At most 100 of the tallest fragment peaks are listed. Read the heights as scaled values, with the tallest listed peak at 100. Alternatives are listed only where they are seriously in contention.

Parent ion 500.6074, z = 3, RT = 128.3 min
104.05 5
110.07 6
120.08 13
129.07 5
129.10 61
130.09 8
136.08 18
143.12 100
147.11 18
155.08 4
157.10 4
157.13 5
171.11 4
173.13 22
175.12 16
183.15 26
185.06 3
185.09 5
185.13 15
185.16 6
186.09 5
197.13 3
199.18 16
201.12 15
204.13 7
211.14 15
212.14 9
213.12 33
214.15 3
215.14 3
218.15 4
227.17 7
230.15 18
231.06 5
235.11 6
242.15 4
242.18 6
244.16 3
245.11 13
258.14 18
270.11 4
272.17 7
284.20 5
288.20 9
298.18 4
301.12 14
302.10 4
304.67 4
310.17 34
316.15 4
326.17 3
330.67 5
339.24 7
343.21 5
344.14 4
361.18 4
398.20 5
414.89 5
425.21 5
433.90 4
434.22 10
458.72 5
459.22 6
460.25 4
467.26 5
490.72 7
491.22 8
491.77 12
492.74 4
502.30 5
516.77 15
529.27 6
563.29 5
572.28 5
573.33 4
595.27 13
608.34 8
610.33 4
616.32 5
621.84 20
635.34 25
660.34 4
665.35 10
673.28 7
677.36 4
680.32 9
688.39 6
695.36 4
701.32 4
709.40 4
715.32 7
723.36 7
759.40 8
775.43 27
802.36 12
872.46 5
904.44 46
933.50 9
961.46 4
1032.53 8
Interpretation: [+57.0215]-LSPIKPGDPIDYK, good
PTMs: carbamidomethylation on the N-terminus
Elemental formula: C69H110N16O21
Calculated monoisotopic mass: 1498.8031 Da
Mass error: -1.8 ppm
Explained intensity: 45%
Bonds covered: 8 of 12
Precursor neutral mass: 1498.800 Da
Order not shown by the fragments: P3-I4, P6-D8, P9-I10
Fragment assignments:
147.11 → y1
310.17 → y2
425.21 → y3
635.34 → y5
904.44 → y8
1032.53 → y9
516.77 → y9^2
621.84 → y11^2
414.89 → y11^3
665.35 → y12^2
171.11 → b1
258.14 → b2
677.36 → b12^2
129.10 → y1-18
130.09 → y1-17
143.12 → a1
230.15 → a2
270.11 → internal PGD
298.18 → internal SPI
326.17 → internal DPI
339.24 → internal PIK
398.20 → internal KPGD
595.27 → internal PGDPID
608.34 → internal PIKPGD
136.08 → imm(Y)

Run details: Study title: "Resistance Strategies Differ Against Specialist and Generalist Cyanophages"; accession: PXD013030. Sample details: organism: Synechococcus; treatment: cyanophage infection. The digestion used trypsin. Precursors were fragmented using HCD; instrument: Q Exactive.